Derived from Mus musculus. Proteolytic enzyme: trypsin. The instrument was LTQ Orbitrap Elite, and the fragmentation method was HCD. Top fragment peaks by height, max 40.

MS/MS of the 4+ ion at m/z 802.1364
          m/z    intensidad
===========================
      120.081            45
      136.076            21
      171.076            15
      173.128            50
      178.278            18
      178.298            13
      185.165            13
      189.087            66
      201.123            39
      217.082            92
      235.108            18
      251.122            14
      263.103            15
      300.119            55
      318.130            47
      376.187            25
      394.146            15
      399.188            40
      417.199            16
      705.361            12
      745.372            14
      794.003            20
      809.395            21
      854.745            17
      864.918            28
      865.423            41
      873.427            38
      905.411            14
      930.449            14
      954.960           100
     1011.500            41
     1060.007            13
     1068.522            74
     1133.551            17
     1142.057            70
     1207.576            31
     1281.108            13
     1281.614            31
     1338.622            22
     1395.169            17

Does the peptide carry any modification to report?
No, there is none to report.

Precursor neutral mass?
3204.516 Da [(m/z − 1.00728) × 4].

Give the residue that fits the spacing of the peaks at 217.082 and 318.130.
Gap: 101.048 | Match: threonine (T) | Residue mass: 101.048

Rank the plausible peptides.
SETVLDFMFNLYQQTEEHKFQEQVSK, very strong, 99%

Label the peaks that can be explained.
y(15)++ (954.96); b(2)+ (217.08); y(17)++ (1068.52); y(18)++ (1142.06); a(2)+ (189.09); b(3)-H2O+ (300.12); int. TV-CO (173.13); b(3)+ (318.13); immonium F (120.08); y(14)-NH3++ isotope (865.42); y(16)++ (1011.50); b(4)-H2O+ (399.19); int. TV (201.12); y(14)++ (873.43); y(19)++ (1207.58); y(20)++ isotope (1281.61); y(14)-NH3++ (864.92); int. LDF (376.19); y(21)++ (1338.62); immonium Y (136.08); y(13)++ (809.40); int. DF-CO (235.11); y(18)-NH3++ (1133.55); y(22)++ (1395.17); b(4)+ (417.20); int. DF (263.10); int. DFM (394.15); y(22)+++ (930.45); y(12)++ (745.37); b(8)-H2O+ (905.41); y(20)++ (1281.11); y(17)-NH3++ (1060.01)

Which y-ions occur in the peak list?
y12, y13, y14, y15, y16, y17, y18, y19, y20, y21 and y22.